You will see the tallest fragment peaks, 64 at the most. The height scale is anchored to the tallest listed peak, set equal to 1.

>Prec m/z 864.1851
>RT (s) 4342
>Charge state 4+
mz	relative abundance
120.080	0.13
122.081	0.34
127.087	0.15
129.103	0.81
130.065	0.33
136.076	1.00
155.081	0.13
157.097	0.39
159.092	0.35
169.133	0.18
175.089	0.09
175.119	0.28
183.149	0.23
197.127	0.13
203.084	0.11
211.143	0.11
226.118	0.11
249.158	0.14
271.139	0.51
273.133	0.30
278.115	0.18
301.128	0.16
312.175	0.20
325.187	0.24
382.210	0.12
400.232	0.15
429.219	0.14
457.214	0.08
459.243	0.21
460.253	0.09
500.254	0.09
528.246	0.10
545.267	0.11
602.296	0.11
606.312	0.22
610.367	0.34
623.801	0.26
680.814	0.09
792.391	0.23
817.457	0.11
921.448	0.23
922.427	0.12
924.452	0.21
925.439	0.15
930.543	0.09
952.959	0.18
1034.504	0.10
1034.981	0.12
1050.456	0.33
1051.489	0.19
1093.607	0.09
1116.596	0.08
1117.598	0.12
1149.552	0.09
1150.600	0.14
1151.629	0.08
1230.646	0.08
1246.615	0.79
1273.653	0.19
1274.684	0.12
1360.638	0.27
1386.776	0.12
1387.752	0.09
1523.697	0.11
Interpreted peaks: y1+ at 175.119, y2+ at 312.175, y3+ at 459.243, y4+ at 606.312, y5+ at 792.391, y6+ at 921.448, y8+ at 1149.552, y9+ at 1246.615, y9++ at 623.801, y10+ at 1360.638, y10++ at 680.814, y11+ at 1523.697, y14++ at 924.452, y15++ at 952.959, y16++ at 1034.504, b2+ at 157.097, b3+ at 271.139, b4+ at 457.214, b11+ at 1273.653, b12+ at 1386.776, a2+ at 129.103, int. GP-CO at 127.087, int. GP at 155.081, int. PV-CO at 169.133, int. PL-CO at 183.149, int. PV at 197.127, int. PL at 211.143, int. NW-CO at 273.133, int. NY at 278.115, int. NW at 301.128, int. PLN at 325.187, int. GPLN at 382.210, int. PLNYN at 602.296, F immonium at 120.080, Y immonium at 136.076, W immonium at 159.092
Best hit: GVNWTSIRPVYIYGPLNYNPVEEWFFHR
Reliability: high
Modifications: none | Molecular formula: C166H229N41O41 | Calculated monoisotopic mass: 3452.7095 Da | Precursor error: +0.5 ppm | Intensity explained: 69% | Bond coverage: 17 of 27 | Residues the ladder does not order: G1-V2, T5-Y11, P15-N17, V21-E22

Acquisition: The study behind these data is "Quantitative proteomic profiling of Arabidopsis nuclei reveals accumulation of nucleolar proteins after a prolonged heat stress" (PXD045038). This sample is of Arabidopsis thaliana origin. The study asks how heat stress changes the nuclear proteome of Arabidopsis seedlings. Nuclei were isolated from 15-day-old Col-0 seedlings at 22 °C, after 37 °C for 4 h or 24 h, and after 24 h recovery at 22 °C, with three biological replicates each, and analysed by label-free quantification. Sample conditions: strain: Col-0; material: seedling nuclei; time: 15-day-old seedlings; medium: MS medium with 1% sucrose; extract: nuclear protein extract. Digestion enzyme: trypsin. Instrument for these spectra: Q Exactive Plus.